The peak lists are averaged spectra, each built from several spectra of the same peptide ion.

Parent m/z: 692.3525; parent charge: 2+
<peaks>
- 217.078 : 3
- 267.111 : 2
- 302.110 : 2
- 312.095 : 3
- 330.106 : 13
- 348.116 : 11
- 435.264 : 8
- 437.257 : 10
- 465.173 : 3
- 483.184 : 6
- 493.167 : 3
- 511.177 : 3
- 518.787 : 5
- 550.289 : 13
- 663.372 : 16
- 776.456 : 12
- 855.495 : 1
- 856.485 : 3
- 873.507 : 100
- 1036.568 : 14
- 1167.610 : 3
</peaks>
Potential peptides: {"ESMYPLLN(+0.98)FLR": "99%"}
Modifications: deamidation on N8
Calculated monoisotopic mass: 1382.6904 Da
From protein: Sucrose synthase 2 (SUS1, P49036)
Protein positions: 178-188
Organism: Zea mays
Annotated peaks: 217.078 -> b2 | 330.106 -> b3-H2O | 348.116 -> b3 | 435.264 -> y3 | 437.257 -> y7^2 | 483.184 -> a4 | 493.167 -> b4-H2O | 511.177 -> b4 | 518.787 -> y8^2 | 550.289 -> y4 | 663.372 -> y5 | 776.456 -> y6 | 856.485 -> y7-NH3 | 873.507 -> y7 | 1036.568 -> y8 | 1167.610 -> y9

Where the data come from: The sample was taken from Zea mays. Fragmentation was carried out by CID.